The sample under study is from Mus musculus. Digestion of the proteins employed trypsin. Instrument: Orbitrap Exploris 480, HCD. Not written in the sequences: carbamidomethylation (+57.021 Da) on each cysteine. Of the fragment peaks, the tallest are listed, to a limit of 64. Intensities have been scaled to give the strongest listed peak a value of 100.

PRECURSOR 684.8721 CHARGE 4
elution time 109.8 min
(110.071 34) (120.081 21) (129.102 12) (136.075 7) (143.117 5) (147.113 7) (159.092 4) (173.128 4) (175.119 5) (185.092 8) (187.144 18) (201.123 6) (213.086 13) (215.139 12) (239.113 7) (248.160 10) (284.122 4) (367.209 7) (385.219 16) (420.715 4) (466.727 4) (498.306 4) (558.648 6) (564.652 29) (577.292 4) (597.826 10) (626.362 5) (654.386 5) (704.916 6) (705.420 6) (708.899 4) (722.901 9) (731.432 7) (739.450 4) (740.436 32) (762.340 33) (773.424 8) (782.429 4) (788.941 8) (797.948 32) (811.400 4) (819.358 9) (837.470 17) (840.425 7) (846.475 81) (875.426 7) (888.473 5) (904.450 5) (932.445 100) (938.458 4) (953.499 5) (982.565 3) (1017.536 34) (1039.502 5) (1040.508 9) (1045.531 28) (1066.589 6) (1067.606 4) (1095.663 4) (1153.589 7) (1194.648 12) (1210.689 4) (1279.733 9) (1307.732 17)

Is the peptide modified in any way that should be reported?
Modifications to report: none.

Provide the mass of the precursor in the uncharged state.
2735.459 Da, calculated as (m/z − 1.00728) × 4.

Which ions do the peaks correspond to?
147.11: y1, 248.16: y2, 385.22: y3, 498.31: y4, 626.36: y5, 739.45: y6, 654.39: y11²⁺, 704.92: y12²⁺, 740.44: y13²⁺, 797.95: y14²⁺, 846.48: y15²⁺, 564.65: y15³⁺, 773.42: y21³⁺, 762.34: b6, 875.43: b7, 932.45: b8, 466.73: b8²⁺, 1045.53: b9, 129.10: y1-H2O, 367.21: y3-H2O, 731.43: y13-H2O²⁺, 788.94: y14-H2O²⁺, 837.47: y15-H2O²⁺, 904.45: a8, 1017.54: a9, 185.09: int(PD-CO), 213.09: int(PD), 239.11: int(HT), 284.12: int(PDA), 110.07: immonium H, 120.08: immonium F, 705.42: y12²⁺ isotope

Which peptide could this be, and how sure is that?
FDREVDIGIPDATGRLEILQIHTK
Match confidence: 0.99
Lower-ranked matches: none found

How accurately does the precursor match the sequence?
Since the calculated m/z is 684.8724, the error works out to -0.5 ppm.